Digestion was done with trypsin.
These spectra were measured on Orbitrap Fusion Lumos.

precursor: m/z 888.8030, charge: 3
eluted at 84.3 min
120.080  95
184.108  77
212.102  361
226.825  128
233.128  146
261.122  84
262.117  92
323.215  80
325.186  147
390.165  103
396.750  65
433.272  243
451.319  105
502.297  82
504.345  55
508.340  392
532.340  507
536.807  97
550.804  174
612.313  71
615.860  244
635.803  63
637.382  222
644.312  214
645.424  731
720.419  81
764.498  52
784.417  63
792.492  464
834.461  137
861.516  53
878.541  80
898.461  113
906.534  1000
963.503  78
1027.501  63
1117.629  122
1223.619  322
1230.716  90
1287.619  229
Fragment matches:
451.319,y1 +K(+304.21)
508.340,y2 +G
637.382,y3 +E
784.417,y4 +M(+15.99)
898.461,y5 +N
1027.501,y6 +E
1287.619,y8 +PY
644.312,y8²⁺
433.272,b1 +(+304.21)-Q
532.340,b2 +V
645.424,b3 +I
792.492,b4 +F
906.534,b5 +N
1117.629,b7 +PN
1230.716,b8 +L
720.419,y4-CH4SO
834.461,y5-CH4SO
963.503,y6-CH4SO
1223.619,y8-CH4SO
612.313,y8-CH4SO²⁺
635.803,y8-NH3²⁺
504.345,a2
764.498,a4
878.541,a5
184.108,int. NP-CO
212.102,int. NP
233.128,int. PY-CO
261.122,int. PY
262.117,int. FN
325.186,int. PNL
390.165,int. PYE
120.080,immonium F
Sequences that fit:
* (+304.21)-QVIFNPNLFPYENM(+15.99)EGK(+304.21): near certain
Modifications: a TMTpro tag on the N-terminus, oxidation on M14 and a TMTpro tag on K17
Monoisotopic mass: 2663.3915 Da
Error: -1.6 ppm
Explained intensity: 88%
Cleavages seen: 14 of 16
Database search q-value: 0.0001
Order not fixed by the main ion series: P6-N7, P10-Y11